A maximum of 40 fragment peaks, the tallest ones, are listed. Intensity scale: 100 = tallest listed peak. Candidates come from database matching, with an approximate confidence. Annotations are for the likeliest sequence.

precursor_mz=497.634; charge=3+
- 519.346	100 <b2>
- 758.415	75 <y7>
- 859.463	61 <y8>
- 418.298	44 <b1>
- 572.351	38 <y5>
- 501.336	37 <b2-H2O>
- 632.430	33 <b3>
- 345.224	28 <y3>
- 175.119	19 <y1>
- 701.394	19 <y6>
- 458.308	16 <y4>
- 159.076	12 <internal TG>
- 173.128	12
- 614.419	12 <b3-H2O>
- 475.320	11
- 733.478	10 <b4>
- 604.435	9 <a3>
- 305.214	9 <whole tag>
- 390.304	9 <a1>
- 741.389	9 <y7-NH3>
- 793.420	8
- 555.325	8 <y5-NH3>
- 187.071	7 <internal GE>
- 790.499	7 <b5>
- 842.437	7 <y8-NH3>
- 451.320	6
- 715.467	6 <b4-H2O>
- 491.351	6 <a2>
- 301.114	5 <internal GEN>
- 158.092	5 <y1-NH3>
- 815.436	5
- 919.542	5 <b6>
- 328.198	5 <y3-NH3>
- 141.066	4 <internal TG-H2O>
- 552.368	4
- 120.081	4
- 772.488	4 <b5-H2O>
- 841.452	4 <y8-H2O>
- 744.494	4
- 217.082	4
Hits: {"(+304.21)-LTITGENLGLR": "almost certain, 99%"}
Modified residues: a TMTpro tag on the N-terminus
Elemental formula: C59[13C]7H116N16[15N]2O20
Theoretical neutral mass: 1489.8789 Da
Protein match: Plexin-A1 (Plxna1, A0A8I6AGW9)
Location: 981-991
Taxon: Rattus norvegicus
Precursor neutral mass: 1489.880 Da
Stretches of unproven order: G9-L10

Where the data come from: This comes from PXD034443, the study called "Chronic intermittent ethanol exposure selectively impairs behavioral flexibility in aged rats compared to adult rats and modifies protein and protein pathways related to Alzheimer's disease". The sample is from Rattus norvegicus. Sample details: material: hippocampus; time: young adult (8 weeks old at start); tmt mix: ethanol gavage and water gavage rats; fraction: 7. Proteins were subjected to digestion with trypsin. The mass spectrometer was Q Exactive HF.